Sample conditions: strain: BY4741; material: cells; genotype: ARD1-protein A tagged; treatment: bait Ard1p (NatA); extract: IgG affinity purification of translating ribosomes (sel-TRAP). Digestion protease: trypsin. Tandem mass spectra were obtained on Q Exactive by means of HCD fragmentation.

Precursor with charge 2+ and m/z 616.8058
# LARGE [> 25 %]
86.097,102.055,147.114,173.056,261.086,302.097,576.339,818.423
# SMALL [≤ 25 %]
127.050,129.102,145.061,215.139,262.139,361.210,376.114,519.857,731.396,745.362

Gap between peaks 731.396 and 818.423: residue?
The gap amounts to 87.027; the matching residue is serine (S) at residue mass 87.032.

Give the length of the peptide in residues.
It has 11 residues.

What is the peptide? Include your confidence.
GDELSQELVDK - 99%

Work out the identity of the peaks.
y1 147.11, y2 262.14, y3 361.21, y6 731.40, y7 818.42, b2 173.06, b3 302.10, y1-H2O 129.10, a2 145.06, immonium L/I 86.10, immonium E 102.06

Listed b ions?
b2 and b3.